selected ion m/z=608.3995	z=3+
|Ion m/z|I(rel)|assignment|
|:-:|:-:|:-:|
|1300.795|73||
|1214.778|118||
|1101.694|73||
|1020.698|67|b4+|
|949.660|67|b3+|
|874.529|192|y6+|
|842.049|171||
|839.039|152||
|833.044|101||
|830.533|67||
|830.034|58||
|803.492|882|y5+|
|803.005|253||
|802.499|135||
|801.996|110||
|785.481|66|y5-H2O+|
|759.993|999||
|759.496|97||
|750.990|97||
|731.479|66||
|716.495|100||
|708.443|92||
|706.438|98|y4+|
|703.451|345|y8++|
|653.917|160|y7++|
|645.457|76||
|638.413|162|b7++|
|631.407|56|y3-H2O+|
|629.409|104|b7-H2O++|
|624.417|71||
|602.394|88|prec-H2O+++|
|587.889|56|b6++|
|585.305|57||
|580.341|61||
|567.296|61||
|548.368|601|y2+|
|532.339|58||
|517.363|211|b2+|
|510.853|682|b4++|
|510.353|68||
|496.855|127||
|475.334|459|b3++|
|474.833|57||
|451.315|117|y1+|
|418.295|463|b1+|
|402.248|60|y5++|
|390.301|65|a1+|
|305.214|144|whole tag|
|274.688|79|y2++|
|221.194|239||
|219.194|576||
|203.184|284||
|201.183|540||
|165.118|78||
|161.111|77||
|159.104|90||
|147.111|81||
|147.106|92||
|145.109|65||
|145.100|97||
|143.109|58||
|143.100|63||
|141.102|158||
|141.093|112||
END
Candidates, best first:
#1 (itraq8)-IVK(itraq8)APGTPK(itraq8): very high, 99%
Calculated monoisotopic mass: 1822.1808 Da
Error: -2.3 ppm
Matched intensity: 47%
Measured neutral mass: 1822.177 Da
Residues whose order the peaks leave open: none

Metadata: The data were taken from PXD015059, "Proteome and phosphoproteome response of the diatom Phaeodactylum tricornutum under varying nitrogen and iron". The analysed material came from Phaeodactylum tricornutum. Recorded for this sample: material: cells; fraction: fraction 2. MS instrument: LTQ Orbitrap Velos.